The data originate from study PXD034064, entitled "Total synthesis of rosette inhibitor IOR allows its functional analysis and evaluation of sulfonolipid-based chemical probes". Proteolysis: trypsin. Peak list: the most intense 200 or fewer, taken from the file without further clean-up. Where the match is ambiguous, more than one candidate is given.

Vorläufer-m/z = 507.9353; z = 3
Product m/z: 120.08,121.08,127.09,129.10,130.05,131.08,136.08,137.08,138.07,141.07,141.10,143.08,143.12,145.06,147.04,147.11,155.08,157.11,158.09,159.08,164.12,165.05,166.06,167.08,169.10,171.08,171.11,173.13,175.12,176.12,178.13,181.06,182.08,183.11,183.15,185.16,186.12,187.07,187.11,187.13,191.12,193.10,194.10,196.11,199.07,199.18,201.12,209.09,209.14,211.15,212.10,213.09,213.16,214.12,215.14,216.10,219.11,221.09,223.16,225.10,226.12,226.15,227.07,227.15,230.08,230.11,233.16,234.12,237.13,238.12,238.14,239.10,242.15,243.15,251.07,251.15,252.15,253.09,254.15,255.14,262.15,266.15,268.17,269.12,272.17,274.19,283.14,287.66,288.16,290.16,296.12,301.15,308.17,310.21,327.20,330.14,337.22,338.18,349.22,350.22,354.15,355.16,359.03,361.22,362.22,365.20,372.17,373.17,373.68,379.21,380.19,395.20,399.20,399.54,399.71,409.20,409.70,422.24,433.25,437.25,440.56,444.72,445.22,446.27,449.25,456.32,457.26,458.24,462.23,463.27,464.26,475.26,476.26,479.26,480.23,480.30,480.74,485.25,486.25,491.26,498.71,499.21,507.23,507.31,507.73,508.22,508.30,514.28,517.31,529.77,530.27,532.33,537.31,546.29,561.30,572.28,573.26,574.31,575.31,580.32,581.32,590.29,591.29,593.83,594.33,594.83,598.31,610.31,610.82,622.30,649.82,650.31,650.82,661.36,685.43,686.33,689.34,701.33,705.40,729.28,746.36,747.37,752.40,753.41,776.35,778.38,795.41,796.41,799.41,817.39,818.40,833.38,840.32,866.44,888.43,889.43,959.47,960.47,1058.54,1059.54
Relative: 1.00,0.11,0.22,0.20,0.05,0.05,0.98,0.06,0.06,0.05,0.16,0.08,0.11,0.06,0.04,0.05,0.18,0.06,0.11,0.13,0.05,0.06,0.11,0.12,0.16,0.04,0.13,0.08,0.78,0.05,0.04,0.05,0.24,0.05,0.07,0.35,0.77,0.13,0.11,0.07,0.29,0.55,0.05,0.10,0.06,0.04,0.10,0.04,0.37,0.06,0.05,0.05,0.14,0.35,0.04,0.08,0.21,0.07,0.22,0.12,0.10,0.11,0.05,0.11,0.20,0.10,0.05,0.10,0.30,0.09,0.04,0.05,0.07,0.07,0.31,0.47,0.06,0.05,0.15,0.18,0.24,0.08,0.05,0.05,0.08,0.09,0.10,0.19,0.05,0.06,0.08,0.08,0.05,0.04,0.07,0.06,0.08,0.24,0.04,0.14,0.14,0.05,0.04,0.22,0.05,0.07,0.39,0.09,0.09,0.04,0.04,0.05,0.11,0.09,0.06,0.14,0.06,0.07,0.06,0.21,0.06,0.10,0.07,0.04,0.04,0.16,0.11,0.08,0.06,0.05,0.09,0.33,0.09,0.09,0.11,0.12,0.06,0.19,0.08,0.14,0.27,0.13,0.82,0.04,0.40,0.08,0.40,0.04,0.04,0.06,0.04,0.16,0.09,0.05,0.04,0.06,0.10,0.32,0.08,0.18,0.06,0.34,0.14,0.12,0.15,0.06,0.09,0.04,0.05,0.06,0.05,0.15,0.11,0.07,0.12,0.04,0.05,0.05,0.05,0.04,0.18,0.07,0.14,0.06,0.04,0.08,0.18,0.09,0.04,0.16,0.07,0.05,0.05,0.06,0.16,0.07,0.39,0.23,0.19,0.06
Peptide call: NVLHVAAAGDHVYR (0.99)
Modified residues: none | Formula: C67H104N22O19 | Calculated mass: 1520.7848 Da | Protein: HECT domain-containing protein (PTSG_09981, F2UNQ2) | Location: 454-467 | Taxon: Salpingoeca rosetta | Neutral mass: 1520.784 Da | Stretches of unproven order: N1-V2
Marked peaks:
136.08  immonium Y
137.08  immonium Y M+1
157.11  y1-18
158.09  y1-17
175.12  y1
176.12  y1 M+1
186.12  a2
187.13  a2 M+1
196.11  b2-18
214.12  b2
242.15  int. VAA
287.66  y4^2
288.16  y4^2 M+1
308.17  int. HVA
327.20  b3
338.18  y2
350.22  int. VLH
373.68  y6^2
379.21  int. HVAA
399.20  y11^3
399.54  y11^3 M+1
409.20  y7^2
409.70  y7^2 M+1
437.25  y3
444.72  y8^2
445.22  y8^2 M+1
464.26  b4
480.23  y9^2
480.74  y9^2 M+1
529.77  y10^2
574.31  y4
689.34  y5
705.40  b7
746.36  y6
747.37  y6 M+1
817.39  y7
818.40  y7 M+1
888.43  y8
889.43  y8 M+1
959.47  y9
960.47  y9 M+1
1058.54  y10
1059.54  y10 M+1